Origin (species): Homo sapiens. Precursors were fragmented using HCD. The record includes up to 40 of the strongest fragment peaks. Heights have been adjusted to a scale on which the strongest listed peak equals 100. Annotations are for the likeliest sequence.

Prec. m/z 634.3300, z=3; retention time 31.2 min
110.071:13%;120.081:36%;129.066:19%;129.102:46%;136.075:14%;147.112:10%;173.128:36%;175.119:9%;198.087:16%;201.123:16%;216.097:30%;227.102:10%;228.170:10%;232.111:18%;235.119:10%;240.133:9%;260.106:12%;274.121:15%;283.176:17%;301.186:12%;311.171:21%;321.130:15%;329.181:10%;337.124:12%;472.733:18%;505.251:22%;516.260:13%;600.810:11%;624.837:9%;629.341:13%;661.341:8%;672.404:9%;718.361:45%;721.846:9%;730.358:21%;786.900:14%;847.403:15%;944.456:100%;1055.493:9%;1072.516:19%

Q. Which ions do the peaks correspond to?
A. 175.119 -> y1 +R, 505.251 -> y4 +GWS, 661.341 -> y6 +GV, 718.361 -> y7 +G, 847.403 -> y8 +E, 944.456 -> y9 +P, 472.733 -> y9^2, 1072.516 -> y10 +Q, 600.810 -> y11^2 +K, 730.358 -> y13^2 +C(cam)V, 786.900 -> y14^2 +L, 129.066 -> b2 +GA, 216.097 -> b3 +S, 329.181 -> b4 +L, 1055.493 -> y10-NH3, 721.846 -> y13-NH3^2, 198.087 -> b3-H2O, 311.171 -> b4-H2O, 301.186 -> a4, 173.128 -> internal SL-CO, 201.123 -> internal SL, 227.102 -> internal PE, 228.170 -> internal VK, 232.111 -> internal C(cam)V-CO, 260.106 -> internal C(cam)V, 274.121 -> internal LC(cam), 516.260 -> internal C(cam)VKQ

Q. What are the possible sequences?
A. GASLLC(cam)VKQPEGGVGWSR
How sure: 99%

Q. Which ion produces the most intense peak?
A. Peak m/z 944.456 -> y9: the last 9 residues (PEGGVGWSR), charge 1+.

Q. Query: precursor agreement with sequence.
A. Against the calculated m/z of 634.3281, the error is +3.0 ppm.